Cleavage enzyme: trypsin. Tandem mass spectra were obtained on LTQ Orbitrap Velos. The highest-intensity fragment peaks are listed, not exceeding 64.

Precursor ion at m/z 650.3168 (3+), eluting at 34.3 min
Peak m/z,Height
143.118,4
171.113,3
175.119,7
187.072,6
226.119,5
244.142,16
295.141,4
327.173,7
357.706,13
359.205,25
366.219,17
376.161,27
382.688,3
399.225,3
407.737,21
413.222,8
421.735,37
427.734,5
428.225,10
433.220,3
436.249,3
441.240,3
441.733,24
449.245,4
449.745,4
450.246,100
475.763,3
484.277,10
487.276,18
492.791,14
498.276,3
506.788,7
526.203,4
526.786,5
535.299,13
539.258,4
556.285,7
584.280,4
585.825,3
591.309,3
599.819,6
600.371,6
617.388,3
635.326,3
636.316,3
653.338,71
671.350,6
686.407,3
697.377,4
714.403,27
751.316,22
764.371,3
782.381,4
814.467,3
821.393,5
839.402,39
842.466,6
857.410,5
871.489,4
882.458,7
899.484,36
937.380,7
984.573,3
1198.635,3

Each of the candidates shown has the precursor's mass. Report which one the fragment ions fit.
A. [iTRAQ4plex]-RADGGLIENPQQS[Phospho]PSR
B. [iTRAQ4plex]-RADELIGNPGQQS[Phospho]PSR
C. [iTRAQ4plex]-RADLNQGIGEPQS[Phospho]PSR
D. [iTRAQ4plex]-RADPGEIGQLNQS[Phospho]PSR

The answer is C, [iTRAQ4plex]-RADLNQGIGEPQS[Phospho]PSR. The counts of b and y ions that match are 7 for A, 9 for B, 18 for C and 6 for D.

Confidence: fairly high, 95%
Fragment ions:
internal-GI-CO	143.118
internal-GI	171.113
y1	175.119
internal-AD	187.072
internal-PQ	226.119
b3²⁺	244.142
y6-H3PO4²⁺	327.173
b5²⁺	357.706
y3	359.205
y6²⁺	376.161
b6-NH3²⁺	413.222
b6²⁺	421.735
y4-H3PO4	428.225
b7-H2O²⁺	441.240
b7-NH3²⁺	441.733
b7²⁺	450.246
b3	487.276
b8-NH3²⁺	498.276
b8²⁺	506.788
y4	526.203
b9-NH3²⁺	526.786
b9²⁺	535.299
y5-H3PO4	556.285
b10-NH3²⁺	591.309
b10²⁺	599.819
y6-H3PO4	653.338
a5	686.407
b5-NH3	697.377
b5	714.403
y6	751.316
y7-H3PO4	782.381
a6	814.467
y8-H3PO4	839.402
b6	842.466
a7	871.489
b7-NH3	882.458
b7	899.484
y8	937.380
b10	1198.635